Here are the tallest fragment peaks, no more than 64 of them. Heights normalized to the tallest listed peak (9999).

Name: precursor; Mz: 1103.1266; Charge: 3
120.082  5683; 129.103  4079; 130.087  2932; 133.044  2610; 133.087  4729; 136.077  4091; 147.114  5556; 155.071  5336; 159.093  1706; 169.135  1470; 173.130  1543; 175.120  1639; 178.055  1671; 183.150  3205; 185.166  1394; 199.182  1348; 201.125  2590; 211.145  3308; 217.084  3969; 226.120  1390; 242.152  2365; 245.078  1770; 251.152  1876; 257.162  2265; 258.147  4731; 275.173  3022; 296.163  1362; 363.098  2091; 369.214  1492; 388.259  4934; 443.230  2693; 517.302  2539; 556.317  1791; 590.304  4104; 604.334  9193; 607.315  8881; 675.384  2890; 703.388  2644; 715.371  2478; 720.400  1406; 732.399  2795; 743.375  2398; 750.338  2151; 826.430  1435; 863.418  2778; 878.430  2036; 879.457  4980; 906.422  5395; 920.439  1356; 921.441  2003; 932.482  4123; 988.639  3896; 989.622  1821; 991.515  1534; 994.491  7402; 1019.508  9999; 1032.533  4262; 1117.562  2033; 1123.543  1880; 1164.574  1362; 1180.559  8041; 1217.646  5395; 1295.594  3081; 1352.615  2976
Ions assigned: 147.11 y1; 275.17 y2; 388.26 y3; 517.30 y4; 604.33 y5; 732.40 y6; 879.46 y7; 994.49 y8; 1123.54 y9; 1180.56 y10; 1295.59 y11; 1352.62 y12; 211.15 b2; 556.32 b5; 703.39 b6; 863.42 b7; 920.44 b8; 1019.51 b9; 129.10 y1-H2O; 130.09 y1-NH3; 257.16 y2-H2O; 258.15 y2-NH3; 715.37 y6-NH3; 183.15 a2; 991.52 a9; 217.08 int. DT; 242.15 int. LQ; 245.08 int. DE; 296.16 int. PPT; 363.10 int. C[Carbamidomethyl]SD; 443.23 int. PPTF; 590.30 int. PPTFF; 750.34 int. PPTFFC[Carbamidomethyl]; 120.08 imm. F; 133.04 imm. C(cam)
ID: LPPTFFC[Carbamidomethyl]GVC[Carbamidomethyl]SDTDEDNGN[Deamidated]GEDFQSELQK, highly likely
Formula: C139H203N35O55S2 | Monoisotopic mass: 3306.3605 Da | Error: -0.8 ppm | Explained intensity: 61% | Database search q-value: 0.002 | Source protein: E3 SUMO-protein ligase RanBP2 (RANBP2, P49792) | Protein's organism: Homo sapiens | Neutral mass: 3306.358 Da

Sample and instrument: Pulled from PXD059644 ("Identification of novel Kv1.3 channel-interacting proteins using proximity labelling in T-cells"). The sample was taken from Homo sapiens. The enzyme used for digestion was trypsin. Source instrument: Q Exactive. These are deconvoluted peaks, so an ion of higher charge, the precursor included, can appear at its 1+ m/z.